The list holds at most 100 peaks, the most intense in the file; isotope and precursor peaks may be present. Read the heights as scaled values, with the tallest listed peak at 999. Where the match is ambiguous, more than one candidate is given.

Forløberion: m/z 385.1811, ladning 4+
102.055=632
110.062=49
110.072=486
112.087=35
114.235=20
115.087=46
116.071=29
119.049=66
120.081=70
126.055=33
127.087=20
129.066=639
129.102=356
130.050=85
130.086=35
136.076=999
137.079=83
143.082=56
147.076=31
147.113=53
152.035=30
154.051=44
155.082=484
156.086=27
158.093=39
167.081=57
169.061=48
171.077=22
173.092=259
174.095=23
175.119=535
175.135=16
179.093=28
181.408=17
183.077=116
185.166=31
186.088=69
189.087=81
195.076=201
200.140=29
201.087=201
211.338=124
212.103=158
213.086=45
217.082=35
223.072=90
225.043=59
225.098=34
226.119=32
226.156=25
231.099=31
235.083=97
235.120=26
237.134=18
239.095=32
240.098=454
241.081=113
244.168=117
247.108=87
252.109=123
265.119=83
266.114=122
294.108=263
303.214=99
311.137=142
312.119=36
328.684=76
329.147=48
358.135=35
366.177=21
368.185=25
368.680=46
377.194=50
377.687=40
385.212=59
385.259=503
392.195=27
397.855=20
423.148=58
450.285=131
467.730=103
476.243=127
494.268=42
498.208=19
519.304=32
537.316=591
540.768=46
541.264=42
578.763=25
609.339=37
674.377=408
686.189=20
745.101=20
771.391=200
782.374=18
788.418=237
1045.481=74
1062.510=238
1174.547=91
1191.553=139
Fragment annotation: y1 +R (175.119), y2 +K (303.214), y3 +F (450.285), y4 +S (537.316), y5 +H (674.377), y6 +N (788.418), y7(2+) +Y (476.243), y8(2+) +E (540.768), b3 +EQA (329.147), y1-NH3 (158.093), y4-H2O (519.304), y5-H2O(2+) (328.684), y6-NH3 (771.391), y7-NH3(2+) (467.730), y8-H2O (1062.510), y9-H2O (1191.553), b2-H2O (240.098), b2-NH3 (241.081), b3-H2O (311.137), b3-NH3 (312.119), a1 (102.055), AE-CO internal (173.092), AE-H2O internal (183.077), AE internal (201.087), HS internal (225.098), NH internal (252.109), immonium H (110.072), immonium R-NH3 (112.087), immonium F (120.081), immonium Y (136.076), immonium Y iso1 (137.079), AE-CO internal iso1 (174.095)
Candidate peptides: {"EQAEEYNHSFKR": "99%"}
Modifications: none; Share of listed intensity explained: 56%; Cleavages seen: 9 of 11; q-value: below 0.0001; Protein: Endoribonuclease YbeY (ybeY, P46347); Organism: Bacillus subtilis; Stretches of unproven order: E1-A3

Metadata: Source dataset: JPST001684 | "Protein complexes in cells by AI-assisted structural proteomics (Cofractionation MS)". The sample was prepared from Bacillus subtilis subsp. subtilis str. 168. Sample conditions: strain: 168. The digest was prepared with trypsin. What were the spectra measured on? Q Exactive.